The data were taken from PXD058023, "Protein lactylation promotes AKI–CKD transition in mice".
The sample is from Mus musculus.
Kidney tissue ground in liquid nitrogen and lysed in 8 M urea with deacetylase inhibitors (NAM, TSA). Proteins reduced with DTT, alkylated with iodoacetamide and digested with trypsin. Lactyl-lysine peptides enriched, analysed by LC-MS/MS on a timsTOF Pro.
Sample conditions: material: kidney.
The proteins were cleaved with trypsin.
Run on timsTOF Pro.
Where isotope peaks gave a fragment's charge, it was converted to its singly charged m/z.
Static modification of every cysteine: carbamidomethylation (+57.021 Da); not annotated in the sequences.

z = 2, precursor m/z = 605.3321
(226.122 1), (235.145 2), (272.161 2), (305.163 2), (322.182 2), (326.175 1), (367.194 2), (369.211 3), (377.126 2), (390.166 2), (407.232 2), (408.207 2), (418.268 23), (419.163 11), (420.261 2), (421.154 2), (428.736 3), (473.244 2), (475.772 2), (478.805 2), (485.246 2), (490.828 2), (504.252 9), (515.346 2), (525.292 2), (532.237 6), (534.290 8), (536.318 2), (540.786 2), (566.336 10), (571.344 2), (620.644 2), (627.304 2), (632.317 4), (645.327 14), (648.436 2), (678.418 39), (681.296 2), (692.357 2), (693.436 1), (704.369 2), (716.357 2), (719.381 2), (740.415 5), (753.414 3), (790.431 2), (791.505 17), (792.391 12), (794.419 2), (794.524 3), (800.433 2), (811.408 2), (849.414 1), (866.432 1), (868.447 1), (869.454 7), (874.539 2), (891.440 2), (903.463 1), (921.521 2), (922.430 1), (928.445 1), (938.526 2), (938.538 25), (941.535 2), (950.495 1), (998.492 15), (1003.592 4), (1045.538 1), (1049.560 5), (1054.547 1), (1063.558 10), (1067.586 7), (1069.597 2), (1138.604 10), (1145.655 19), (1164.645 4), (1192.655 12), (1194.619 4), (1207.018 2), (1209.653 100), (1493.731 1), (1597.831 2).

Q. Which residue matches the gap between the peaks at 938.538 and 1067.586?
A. With a residue mass of 129.043, glutamate (E) matches the gap of 129.048.

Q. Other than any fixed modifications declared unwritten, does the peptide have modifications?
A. Yes, oxidation on M4 and hydroxyisobutyrylation on K9.

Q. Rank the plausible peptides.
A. AAEM[+15.9949]LLFGK[+86.0368]K
Match confidence: 85%
Alternatives: none

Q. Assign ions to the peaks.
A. precursor = 1209.653, y5 = 678.418, y7 = 938.538, y3 = 418.268, y6 = 791.505, b6 = 645.327, b7 = 792.391, b4 = 419.163, y9 = 1138.604, b9 = 1063.558, a5 = 504.252, y8 2+ = 534.290, y8 = 1067.586, b5 = 532.237, y8-H2O = 1049.560, int. EM[+15.9949]L = 390.166, y8-H2O 2+ = 525.292, y7-CH4SO = 874.539, y7-NH3 = 921.521, b8 = 849.414, b9-H2O = 1045.538

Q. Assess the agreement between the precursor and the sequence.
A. Referenced to the computed m/z of 605.3310, the error is +1.8 ppm.

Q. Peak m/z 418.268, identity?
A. For m/z 418.268, the assignment is y3: the last 3 residues (GKK), charge 1+.

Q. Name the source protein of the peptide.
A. Enoyl-CoA delta isomerase 3, peroxisomal (Eci3, Q78JN3), residues 217 to 226; number of other genes with the same peptide: 1.